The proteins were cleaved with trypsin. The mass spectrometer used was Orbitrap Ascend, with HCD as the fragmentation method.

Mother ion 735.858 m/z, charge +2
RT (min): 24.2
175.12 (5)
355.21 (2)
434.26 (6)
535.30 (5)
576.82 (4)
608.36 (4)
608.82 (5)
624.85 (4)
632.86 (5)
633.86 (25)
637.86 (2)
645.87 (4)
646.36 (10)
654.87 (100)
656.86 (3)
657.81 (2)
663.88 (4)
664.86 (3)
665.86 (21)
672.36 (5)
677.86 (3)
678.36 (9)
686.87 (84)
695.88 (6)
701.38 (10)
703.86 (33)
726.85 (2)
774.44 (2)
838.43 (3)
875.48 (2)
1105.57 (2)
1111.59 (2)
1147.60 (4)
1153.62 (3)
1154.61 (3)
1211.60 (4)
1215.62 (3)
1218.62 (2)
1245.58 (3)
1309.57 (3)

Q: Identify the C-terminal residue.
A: It is arginine (R).

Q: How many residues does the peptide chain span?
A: 9 residues in total.

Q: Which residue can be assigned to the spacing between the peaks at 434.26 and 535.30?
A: A gap of 101.04 fits threonine (T), residue mass 101.05.

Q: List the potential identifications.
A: (tmtpro)-ETPS(ph)PRPM(ox)R
ID confidence: high, 99%

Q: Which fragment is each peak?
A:
- parent-H3PO4++, 686.87
- parent-CH4SO++, 703.86
- b4-H3PO4, 701.38
- b1, 434.26
- y5, 672.36
- b2, 535.30
- y1, 175.12
- y5-CH4SO, 608.36
- y7-H3PO4, 838.43
- y3-CH4SO, 355.21
- parent-H2O++, 726.85

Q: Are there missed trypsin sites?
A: No missed cleavages.

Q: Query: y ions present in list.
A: y1 and y5.

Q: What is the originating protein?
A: Serine/arginine repetitive matrix protein 2 (SRRM2, Q9UQ35), residues 2737 to 2745.

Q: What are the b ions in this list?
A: b1 and b2.